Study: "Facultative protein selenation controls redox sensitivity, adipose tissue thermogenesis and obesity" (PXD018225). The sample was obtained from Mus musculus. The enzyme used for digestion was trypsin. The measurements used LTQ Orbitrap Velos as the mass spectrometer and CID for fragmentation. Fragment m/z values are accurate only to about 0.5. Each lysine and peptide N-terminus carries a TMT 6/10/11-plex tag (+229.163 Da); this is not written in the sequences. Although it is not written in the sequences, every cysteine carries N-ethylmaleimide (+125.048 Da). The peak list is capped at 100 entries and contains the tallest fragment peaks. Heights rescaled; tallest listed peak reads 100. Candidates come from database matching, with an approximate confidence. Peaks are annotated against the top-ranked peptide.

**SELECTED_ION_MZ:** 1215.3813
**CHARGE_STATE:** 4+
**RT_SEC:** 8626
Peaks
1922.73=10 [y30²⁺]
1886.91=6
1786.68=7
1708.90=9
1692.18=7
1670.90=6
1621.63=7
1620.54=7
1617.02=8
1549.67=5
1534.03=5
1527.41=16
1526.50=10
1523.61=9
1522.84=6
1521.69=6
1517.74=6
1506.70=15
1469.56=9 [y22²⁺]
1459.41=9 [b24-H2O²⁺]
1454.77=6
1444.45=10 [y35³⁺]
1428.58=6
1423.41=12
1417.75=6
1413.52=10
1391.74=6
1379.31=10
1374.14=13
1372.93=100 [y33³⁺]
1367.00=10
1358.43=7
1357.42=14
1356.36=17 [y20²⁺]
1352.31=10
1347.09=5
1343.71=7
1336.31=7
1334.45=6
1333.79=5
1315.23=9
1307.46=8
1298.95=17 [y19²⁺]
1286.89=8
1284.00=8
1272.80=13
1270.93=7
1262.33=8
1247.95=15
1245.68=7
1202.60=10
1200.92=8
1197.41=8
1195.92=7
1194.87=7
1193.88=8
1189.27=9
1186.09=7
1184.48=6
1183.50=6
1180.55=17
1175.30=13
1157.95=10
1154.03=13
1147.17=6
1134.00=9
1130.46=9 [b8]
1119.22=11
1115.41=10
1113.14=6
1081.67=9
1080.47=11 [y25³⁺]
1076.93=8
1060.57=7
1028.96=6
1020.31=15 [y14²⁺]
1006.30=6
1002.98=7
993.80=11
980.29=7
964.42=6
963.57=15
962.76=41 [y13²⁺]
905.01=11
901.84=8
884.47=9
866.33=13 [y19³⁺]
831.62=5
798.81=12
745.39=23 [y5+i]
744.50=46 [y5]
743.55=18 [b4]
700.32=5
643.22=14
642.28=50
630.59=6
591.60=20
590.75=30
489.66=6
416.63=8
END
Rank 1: LWTLSANDMEDDSVDLIDSDELLDPEDLKRPDPASLK
Match confidence: 0.99
Next best: none close
Mods: only the fixed ones | Formula: C203[13C]12H344N47[15N]3O74S | Precursor error: +4.8 ppm | Protein: Anamorsin (Ciapin1, Q8WTY4) | Stretches of unproven order: L1-W2, T3-L4, S5-N7, M9-D12, S13-D15, S19-L23, P25-D32, P33-K37